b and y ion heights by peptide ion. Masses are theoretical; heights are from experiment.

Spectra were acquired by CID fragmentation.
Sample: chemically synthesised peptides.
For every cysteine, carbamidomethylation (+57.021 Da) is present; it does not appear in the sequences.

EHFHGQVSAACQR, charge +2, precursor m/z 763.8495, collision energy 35
267.11: 131 b2; 303.18: 22 y2; 396.20: 169 y7^2+; 414.18: 263 b3; 418.20: 2 b7^2+; 463.21: 133 y3; 534.25: 210 y4; 551.24: 162 b4; 557.26: 147 y10^2+; 605.28: 159 y5;
608.26: 63 b5; 630.80: 472 y11^2+; 676.79: 8 b12^2+; 692.31: 551 y6; 699.33: 388 y12^2+; 736.32: 129 b6; 791.38: 269 y7; 835.38: 179 b7; 919.44: 182 y8; 922.42: 22 b8;
976.46: 1000 y9; 993.45: 57 b9; 1064.49: 80 b10; 1113.52: 630 y10; 1224.52: 21 b11; 1260.59: 262 y11; 1352.58: 22 b12

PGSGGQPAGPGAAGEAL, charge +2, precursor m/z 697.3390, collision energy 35
203.14: 21 y2; 242.11: 5 b3; 299.14: 10 b4; 332.18: 6 y3; 356.16: 14 b5; 389.20: 35 y4; 460.24: 77 y5; 484.22: 773 b6; 531.28: 33 y6; 581.27: 11 b7;
588.30: 8 y7; 652.30: 387 b8; 685.35: 164 y8; 709.33: 161 b9; 742.37: 403 y9; 806.38: 7 b10; 813.41: 15 y10; 863.40: 23 b11; 910.46: 1000 y11; 934.44: 187 b12;
1005.47: 168 b13; 1038.52: 22 y12; 1062.50: 27 b14; 1095.54: 16 y13; 1152.56: 15 y14; 1191.54: 179 b15; 1262.58: 21 b16; 1296.62: 1 y16

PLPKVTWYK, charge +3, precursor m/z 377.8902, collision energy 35
147.11: 11 y1; 211.14: 198 b2; 218.65: 8 b4^2+; 248.63: 2 y3^2+; 268.18: 38 b5^2+; 299.16: 26 y4^2+; 308.20: 4 b3; 310.18: 19 y2; 318.71: 7 b6^2+; 348.69: 68 y5^2+;
411.75: 3 b7^2+; 412.74: 24 y6^2+; 436.29: 61 b4; 461.26: 1000 y7^2+; 493.28: 19 b8^2+; 496.26: 56 y3; 517.81: 91 y8^2+; 535.36: 7 b5; 597.30: 94 y4; 636.41: 1 b6;
696.37: 75 y5; 822.49: 3 b7; 824.47: 8 y6; 921.52: 1 y7

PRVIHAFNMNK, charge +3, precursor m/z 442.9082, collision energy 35
131.08: 3 y2^2+; 147.11: 71 y1; 177.12: 1 b3^2+; 233.66: 7 b4^2+; 253.62: 8 y4^2+; 254.16: 45 b2; 261.16: 66 y2; 302.19: 1000 b5^2+; 327.16: 19 y5^2+; 337.71: 552 b6^2+;
353.23: 67 b3; 362.68: 65 y6^2+; 392.20: 70 y3; 411.24: 261 b7^2+; 431.21: 782 y7^2+; 466.31: 395 b4; 468.26: 480 b8^2+; 487.75: 20 y8^2+; 506.24: 302 y4; 533.78: 282 b9^2+;
537.28: 27 y9^2+; 603.37: 420 b5; 615.33: 26 y10^2+; 653.31: 540 y5; 674.41: 84 b6; 724.34: 649 y6; 821.48: 47 b7; 861.40: 12 y7; 935.52: 14 b8; 974.49: 1 y8;
1066.56: 2 b9

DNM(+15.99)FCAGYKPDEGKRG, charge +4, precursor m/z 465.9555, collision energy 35
139.76: 3 y4^3+; 209.13: 278 y4^2+; 221.11: 9 y6^3+; 230.08: 179 b2; 232.14: 49 y2; 253.46: 12 y7^3+; 273.65: 243 y5^2+; 296.16: 53 y8^3+; 331.17: 16 y6^2+; 360.24: 180 y3;
369.52: 121 y10^3+; 377.11: 147 b3; 379.69: 100 y7^2+; 393.20: 273 y11^3+; 417.26: 173 y4; 446.55: 1000 y12^3+; 524.18: 100 b4; 525.27: 80 y9^2+; 543.89: 105 b14^3+; 544.58: 640 y14^3+;
552.22: 473 b9^2+; 553.78: 287 y10^2+; 589.30: 713 y11^2+; 600.74: 33 b10^2+; 658.26: 92 b11^2+; 661.33: 110 y6; 669.32: 182 y12^2+; 684.21: 40 b5; 722.78: 28 b12^2+; 751.29: 6 b13^2+;
755.25: 11 b6; 758.38: 44 y7; 812.27: 3 b7; 815.34: 4 b14^2+; 816.37: 8 y14^2+; 873.39: 7 y15^2+; 886.47: 1 y8; 893.39: 2 b15^2+; 975.33: 20 b8; 1103.43: 9 b9;
1106.56: 1 y10; 1177.60: 1 y11

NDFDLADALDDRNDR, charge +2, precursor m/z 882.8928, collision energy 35
290.15: 6 y2; 377.15: 18 b3; 404.19: 21 y3; 452.22: 6 y7^2+; 487.74: 234 y8^2+; 492.17: 45 b4; 545.25: 35 y9^2+; 560.29: 100 y4; 580.77: 27 y10^2+; 605.26: 59 b5;
637.31: 621 y11^2+; 675.32: 139 y5; 676.29: 89 b6; 681.30: 4 b12^2+; 694.82: 44 y12^2+; 738.32: 7 b13^2+; 768.36: 1000 y13^2+; 790.34: 17 y6; 791.32: 129 b7; 795.84: 5 b14^2+;
825.87: 16 y14^2+; 862.36: 46 b8; 903.43: 7 y7; 974.47: 236 y8; 975.44: 142 b9; 1089.49: 11 y9; 1090.47: 65 b10; 1160.53: 6 y10; 1205.50: 49 b11; 1273.61: 2 y11;
1361.60: 28 b12; 1475.64: 7 b13; 1535.71: 1 y13; 1590.67: 110 b14

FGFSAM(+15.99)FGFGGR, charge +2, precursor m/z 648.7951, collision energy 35
205.10: 43 b2; 232.14: 44 y2; 289.16: 208 y3; 320.66: 3 y6^2+; 352.17: 93 b3; 394.18: 53 y7^2+; 429.70: 40 y8^2+; 436.23: 274 y4; 439.20: 56 b4; 473.22: 80 y9^2+;
493.25: 828 y5; 510.23: 122 b5; 546.75: 731 y10^2+; 575.26: 205 y11^2+; 640.32: 1000 y6; 657.27: 51 b6; 787.36: 729 y7; 804.34: 174 b7; 858.39: 504 y8; 861.36: 79 b8;
945.42: 719 y9; 1008.43: 102 b9; 1065.45: 37 b10; 1092.49: 57 y10; 1122.47: 24 b11; 1149.51: 38 y11

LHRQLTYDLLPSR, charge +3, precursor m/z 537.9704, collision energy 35
175.12: 62 y1; 180.11: 17 y3^2+; 204.13: 18 b3^2+; 236.65: 34 y4^2+; 251.15: 79 b2; 262.15: 13 y2; 268.16: 25 b4^2+; 293.19: 20 y5^2+; 324.70: 43 b5^2+; 359.20: 787 y3;
375.22: 271 b6^2+; 407.25: 31 b3; 432.23: 60 y7^2+; 456.76: 318 b7^2+; 472.29: 389 y4; 482.76: 26 y8^2+; 514.27: 790 b8^2+; 535.31: 1 b4; 570.81: 910 b9^2+; 585.37: 282 y5;
603.33: 27 y10^2+; 627.35: 1000 b10^2+; 648.39: 81 b5; 681.38: 176 y11^2+; 700.40: 330 y6; 719.40: 24 b12^2+; 749.44: 101 b6; 749.91: 101 y12^2+; 863.46: 213 y7; 912.51: 42 b7;
964.51: 42 y8; 1027.53: 23 b8; 1140.62: 19 b9; 1253.70: 6 b10

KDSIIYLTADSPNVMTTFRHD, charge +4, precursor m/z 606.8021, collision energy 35
214.11: 3 y3^2+; 225.78: 8 y5^3+; 244.13: 17 b2; 259.46: 5 y6^3+; 271.10: 14 y2; 279.17: 5 b5^2+; 303.14: 2 y7^3+; 331.16: 9 b3; 336.16: 2 y8^3+; 338.16: 13 y5^2+;
360.70: 50 b6^2+; 374.18: 7 y9^3+; 388.69: 27 y6^2+; 406.53: 22 y10^3+; 417.24: 110 b7^2+; 427.20: 20 y3; 435.54: 21 y11^3+; 444.25: 39 b4; 454.21: 52 y7^2+; 467.77: 146 b8^2+;
497.56: 56 y13^3+; 503.28: 73 b9^2+; 503.74: 73 y8^2+; 531.24: 475 y14^3+; 557.33: 195 b5; 560.76: 46 y9^2+; 560.80: 46 b10^2+; 574.27: 99 y4; 604.31: 1 b11^2+; 609.29: 6 y10^2+;
623.29: 62 y16^3+; 652.81: 173 y11^2+; 652.84: 173 b12^2+; 675.32: 50 y5; 698.68: 15 y18^3+; 710.32: 1000 y12^2+; 718.70: 35 b19^3+; 720.39: 274 b6; 745.84: 587 y13^2+; 759.40: 11 b14^2+;
764.39: 57 b20^3+; 776.37: 81 y6; 796.36: 762 y14^2+; 833.48: 146 b7; 852.90: 94 y15^2+; 875.44: 20 b16^2+; 907.41: 24 y7; 925.96: 139 b17^2+; 934.44: 62 y16^2+; 934.52: 62 b8;
999.50: 5 b18^2+; 1005.56: 7 b9; 1006.48: 6 y8; 1047.52: 2 y18^2+; 1077.55: 1 b19^2+; 1120.52: 2 y9; 1120.59: 2 b10; 1148.55: 1 y20^2+; 1304.61: 1 y11; 1304.67: 1 b12

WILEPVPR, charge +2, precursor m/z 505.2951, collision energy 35
175.12: 19 y1; 272.17: 509 y2; 299.17: 14 y5^2+; 300.17: 363 b2; 355.71: 35 y6^2+; 371.24: 14 y3; 412.26: 7 y7^2+; 413.25: 98 b3; 468.29: 490 y4; 542.30: 211 b4;
597.34: 203 y5; 710.42: 1000 y6; 738.42: 33 b6; 823.50: 24 y7; 835.47: 12 b7

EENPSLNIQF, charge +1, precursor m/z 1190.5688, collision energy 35
373.14: 10 b3; 407.23: 12 y3; 470.19: 13 b4; 521.27: 301 y4; 557.22: 11 b5; 634.36: 344 y5; 670.30: 236 b6; 721.39: 38 y6; 784.35: 227 b7; 818.44: 923 y7;
897.43: 1000 b8; 932.48: 354 y8; 1025.49: 691 b9; 1061.53: 8 y9

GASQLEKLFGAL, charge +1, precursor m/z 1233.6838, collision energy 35
344.16: 1 b4; 407.23: 4 y4; 457.24: 24 b5; 520.31: 5 y5; 586.28: 82 b6; 648.41: 115 y6; 714.38: 99 b7; 777.45: 48 y7; 827.46: 540 b8; 890.53: 39 y8;
974.53: 750 b9; 1018.59: 8 y9; 1031.55: 229 b10; 1102.59: 1000 b11; 1105.63: 55 y10